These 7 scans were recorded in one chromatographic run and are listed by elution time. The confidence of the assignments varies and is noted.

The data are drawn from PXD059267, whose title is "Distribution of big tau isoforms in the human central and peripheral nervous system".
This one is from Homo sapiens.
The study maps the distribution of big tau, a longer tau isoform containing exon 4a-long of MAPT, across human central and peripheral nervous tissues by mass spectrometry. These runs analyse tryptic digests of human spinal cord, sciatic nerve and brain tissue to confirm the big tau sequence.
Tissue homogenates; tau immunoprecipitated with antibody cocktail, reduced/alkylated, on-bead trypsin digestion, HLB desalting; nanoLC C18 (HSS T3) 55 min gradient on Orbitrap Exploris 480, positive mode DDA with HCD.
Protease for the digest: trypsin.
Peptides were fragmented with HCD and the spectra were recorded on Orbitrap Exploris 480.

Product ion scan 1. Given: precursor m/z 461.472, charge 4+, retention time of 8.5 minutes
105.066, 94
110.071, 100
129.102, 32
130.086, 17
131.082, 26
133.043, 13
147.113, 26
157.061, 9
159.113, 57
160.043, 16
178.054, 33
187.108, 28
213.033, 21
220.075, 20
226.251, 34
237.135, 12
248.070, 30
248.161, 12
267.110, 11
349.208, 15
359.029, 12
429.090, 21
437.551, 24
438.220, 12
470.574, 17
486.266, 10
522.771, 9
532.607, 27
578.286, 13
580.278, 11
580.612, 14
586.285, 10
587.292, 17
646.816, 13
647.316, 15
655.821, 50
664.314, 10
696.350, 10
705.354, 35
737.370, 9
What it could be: {"SC[+57.0215]SVVHEGLHNHHTTK": "firm, 99%"}
Peak assignments: 147.113 [y1]; 248.161 [y2]; 349.208 [y3]; 486.266 [y4]; 737.370 [y6]; 522.771 [y9 2+]; 587.292 [y10 2+]; 655.821 [y11 2+]; 437.551 [y11 3+]; 705.354 [y12 2+]; 470.574 [y12 3+]; 532.607 [y14 3+]; 248.070 [b2]; 129.102 [y1-H2O]; 130.086 [y1-NH3]; 578.286 [y10-H2O 2+]; 646.816 [y11-H2O 2+]; 696.350 [y12-H2O 2+]; 220.075 [a2]; 159.113 [SV-CO internal]; 187.108 [SV internal]; 237.135 [VH internal]; 267.110 [HE internal]; 110.071 [imm H]; 133.043 [imm C(cam)]; 647.316 [y11-H2O 2+ isotope]

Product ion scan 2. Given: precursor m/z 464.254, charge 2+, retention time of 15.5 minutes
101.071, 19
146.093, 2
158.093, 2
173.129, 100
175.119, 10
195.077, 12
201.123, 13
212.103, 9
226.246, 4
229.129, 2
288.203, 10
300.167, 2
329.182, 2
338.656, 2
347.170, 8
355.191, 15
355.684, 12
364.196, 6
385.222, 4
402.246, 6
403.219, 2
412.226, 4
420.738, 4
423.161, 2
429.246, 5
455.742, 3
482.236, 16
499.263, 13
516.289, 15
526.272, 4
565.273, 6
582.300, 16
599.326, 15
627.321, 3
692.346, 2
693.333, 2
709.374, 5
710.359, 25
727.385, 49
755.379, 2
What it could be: {"[+26.0157]-EQKNNLR": "fair, 80%", "something else": "speculative, 20%"}
Peak assignments: 175.119 [y1]; 288.203 [y2]; 402.246 [y3]; 516.289 [y4]; 158.093 [y1-NH3]; 385.222 [y3-NH3]; 499.263 [y4-NH3]; 455.742 [prec-NH3 2+]; 101.071 [imm Q]

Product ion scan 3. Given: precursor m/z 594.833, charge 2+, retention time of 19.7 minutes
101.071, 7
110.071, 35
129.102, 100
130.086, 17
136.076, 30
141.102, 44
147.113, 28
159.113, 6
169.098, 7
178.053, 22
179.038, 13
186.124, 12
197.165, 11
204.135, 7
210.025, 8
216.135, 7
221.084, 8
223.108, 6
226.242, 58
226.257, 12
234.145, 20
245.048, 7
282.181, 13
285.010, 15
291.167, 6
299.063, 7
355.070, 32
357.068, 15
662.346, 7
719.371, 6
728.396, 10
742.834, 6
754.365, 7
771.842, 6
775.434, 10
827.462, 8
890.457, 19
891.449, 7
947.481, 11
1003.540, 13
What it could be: {"[+57.0215]-KLDLSNVQSK": "tentative, 50%", "K[+57.0215]LDLSNVQSK": "speculative, 20%", "something else": "speculative, 30%"}
Peak assignments for the first candidate: 147.113 [y1]; 234.145 [y2]; 662.346 [y6]; 775.434 [y7]; 890.457 [y8]; 1003.540 [y9]; 186.124 [b1]; 728.396 [b6]; 827.462 [b7]; 129.102 [y1-H2O]; 130.086 [y1-NH3]; 216.135 [y2-H2O]; 282.181 [b2-NH3]; 101.071 [imm Q]

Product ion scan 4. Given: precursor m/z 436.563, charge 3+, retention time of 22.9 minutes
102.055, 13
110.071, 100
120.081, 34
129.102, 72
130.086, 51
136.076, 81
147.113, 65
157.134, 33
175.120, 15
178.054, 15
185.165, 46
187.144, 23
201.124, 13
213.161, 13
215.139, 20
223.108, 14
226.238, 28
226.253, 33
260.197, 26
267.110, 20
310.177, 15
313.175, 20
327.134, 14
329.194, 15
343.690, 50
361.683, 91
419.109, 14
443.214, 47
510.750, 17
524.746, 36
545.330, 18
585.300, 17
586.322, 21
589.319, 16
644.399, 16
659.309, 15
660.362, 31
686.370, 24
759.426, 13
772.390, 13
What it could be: {"HEGLK[+43.0058]NYYLK": "tentative, 45%", "[+43.0058]-HEGLKNYYLK": "speculative, 10%", "something else": "tentative, 45%"}
Peak assignments for the first candidate: 147.113 [y1]; 260.197 [y2]; 586.322 [y4]; 267.110 [b2]; 361.683 [b6 2+]; 443.214 [b7 2+]; 524.746 [b8 2+]; 129.102 [y1-H2O]; 130.086 [y1-NH3]; 327.134 [YY internal]; 102.055 [imm E]; 110.071 [imm H]; 136.076 [imm Y]

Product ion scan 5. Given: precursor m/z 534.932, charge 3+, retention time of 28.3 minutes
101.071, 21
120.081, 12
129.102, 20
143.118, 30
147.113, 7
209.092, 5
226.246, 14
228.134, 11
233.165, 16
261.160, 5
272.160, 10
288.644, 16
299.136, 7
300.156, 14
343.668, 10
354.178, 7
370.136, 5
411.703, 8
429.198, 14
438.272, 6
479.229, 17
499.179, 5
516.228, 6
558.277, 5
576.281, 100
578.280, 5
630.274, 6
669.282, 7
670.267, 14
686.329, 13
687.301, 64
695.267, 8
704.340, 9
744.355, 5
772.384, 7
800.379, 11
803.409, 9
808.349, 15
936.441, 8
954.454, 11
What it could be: {"[+57.0215]-LEESGGGLVQPGGSMK": "fair, 70%", "something else": "speculative, 30%"}
Peak assignments: 147.113 [y1]; 479.229 [y5]; 576.281 [y6]; 288.644 [y6 2+]; 704.340 [y7]; 803.409 [y8]; 300.156 [b2]; 429.198 [b3]; 516.228 [b4]; 630.274 [b6]; 687.301 [b7]; 800.379 [b8]; 129.102 [y1-H2O]; 558.277 [y6-H2O]; 686.329 [y7-H2O]; 343.668 [y7-H2O 2+]; 669.282 [b7-H2O]; 143.118 [a1]; 272.160 [a2]; 772.384 [a8]; 228.134 [VQ internal]; 299.136 [PGGS internal]; 438.272 [LVQP internal]; 101.071 [imm Q]

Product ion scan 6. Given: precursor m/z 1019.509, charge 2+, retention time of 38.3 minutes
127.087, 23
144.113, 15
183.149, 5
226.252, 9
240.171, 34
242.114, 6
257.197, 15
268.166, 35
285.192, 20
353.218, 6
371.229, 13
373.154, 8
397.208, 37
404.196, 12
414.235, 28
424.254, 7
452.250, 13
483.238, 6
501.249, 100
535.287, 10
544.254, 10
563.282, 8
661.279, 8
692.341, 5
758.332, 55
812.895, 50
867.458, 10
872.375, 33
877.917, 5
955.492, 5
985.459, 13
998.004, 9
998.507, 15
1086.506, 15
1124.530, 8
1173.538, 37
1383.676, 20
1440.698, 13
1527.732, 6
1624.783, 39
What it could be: {"K[+43.0058]LEPSGPISTINPC[+57.0215]PPC[+57.0215]K": "fair, 80%", "[+43.0058]-KLEPSGPISTINPC[+57.0215]PPC[+57.0215]K": "speculative, 10%"}
Peak assignments for the first candidate: 404.196 [y3]; 501.249 [y4]; 661.279 [y5]; 758.332 [y6]; 872.375 [y7]; 985.459 [y8]; 1086.506 [y9]; 1173.538 [y10]; 1383.676 [y12]; 692.341 [y12 2+]; 1440.698 [y13]; 1527.732 [y14]; 1624.783 [y15]; 812.895 [y15 2+]; 285.192 [b2]; 414.235 [b3]; 483.238 [y4-H2O]; 268.166 [b2-NH3]; 397.208 [b3-NH3]; 144.113 [a1]; 257.197 [a2]; 242.114 [PSG internal]; 452.250 [PSGPI internal]

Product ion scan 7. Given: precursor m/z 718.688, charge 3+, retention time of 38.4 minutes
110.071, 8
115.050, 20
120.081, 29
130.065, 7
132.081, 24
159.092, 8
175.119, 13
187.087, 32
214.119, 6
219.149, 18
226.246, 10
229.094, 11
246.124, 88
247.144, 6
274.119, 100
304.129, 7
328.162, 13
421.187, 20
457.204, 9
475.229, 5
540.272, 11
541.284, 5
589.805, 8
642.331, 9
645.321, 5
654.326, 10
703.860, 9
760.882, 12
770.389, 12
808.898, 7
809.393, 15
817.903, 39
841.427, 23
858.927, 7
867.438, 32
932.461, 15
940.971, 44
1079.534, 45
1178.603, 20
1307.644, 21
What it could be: {"SWFVNNVEVHTAQTQTHR": "firm, 99%"}
Peak assignments: 175.119 [y1]; 541.284 [y4]; 642.331 [y5]; 770.389 [y6]; 841.427 [y7]; 1079.534 [y9]; 540.272 [y9 2+]; 1178.603 [y10]; 589.805 [y10 2+]; 1307.644 [y11]; 654.326 [y11 2+]; 703.860 [y12 2+]; 760.882 [y13 2+]; 817.903 [y14 2+]; 867.438 [y15 2+]; 940.971 [y16 2+]; 274.119 [b2]; 421.187 [b3]; 645.321 [y11-H2O 2+]; 808.898 [y14-H2O 2+]; 809.393 [y14-NH3 2+]; 858.927 [y15-NH3 2+]; 932.461 [y16-NH3 2+]; 246.124 [a2]; 214.119 [VN internal]; 219.149 [FV-CO internal]; 229.094 [NN internal]; 247.144 [FV internal]; 328.162 [VNN internal]; 457.204 [NNVE internal]; 475.229 [FVNN internal]; 110.071 [imm H]; 120.081 [imm F]; 159.092 [imm W]